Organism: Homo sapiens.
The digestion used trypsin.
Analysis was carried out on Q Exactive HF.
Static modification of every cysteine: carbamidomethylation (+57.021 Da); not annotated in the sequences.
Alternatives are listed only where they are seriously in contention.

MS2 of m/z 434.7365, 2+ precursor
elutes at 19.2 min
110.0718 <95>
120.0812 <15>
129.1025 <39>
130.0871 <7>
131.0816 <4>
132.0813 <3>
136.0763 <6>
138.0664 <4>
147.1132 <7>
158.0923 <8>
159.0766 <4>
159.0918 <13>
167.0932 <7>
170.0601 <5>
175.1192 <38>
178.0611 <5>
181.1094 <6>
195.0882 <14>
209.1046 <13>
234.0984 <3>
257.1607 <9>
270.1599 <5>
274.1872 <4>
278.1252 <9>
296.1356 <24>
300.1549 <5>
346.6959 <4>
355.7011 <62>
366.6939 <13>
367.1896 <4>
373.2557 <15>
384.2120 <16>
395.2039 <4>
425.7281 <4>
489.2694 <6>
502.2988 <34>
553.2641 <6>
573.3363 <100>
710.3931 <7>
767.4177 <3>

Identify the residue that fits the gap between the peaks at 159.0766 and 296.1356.
Observed difference: 137.0590. Matching residue: histidine (H). Residue mass: 137.0589.

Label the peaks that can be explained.
175.1192 y1, 274.1872 y2, 373.2557 y3, 502.2988 y4, 573.3363 y5, 710.3931 y6, 355.7011 y6++, 767.4177 y7, 384.2120 y7++, 159.0766 b2, 296.1356 b3, 158.0923 y1-NH3, 257.1607 y2-NH3, 346.6959 y6-H2O++, 278.1252 b3-H2O, 131.0816 a2, 425.7281 precursor-H2O++, 167.0932 int(GH-CO), 181.1094 int(HA-CO), 195.0882 int(GH), 209.1046 int(HA), 300.1549 int(AEV), 110.0718 H immonium

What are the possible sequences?
TGHAEVVR
Chance of being right: 0.99

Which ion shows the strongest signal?
The peak at m/z 573.3363 belongs to y5, i.e. the last 5 residues (AEVVR), charge 1+.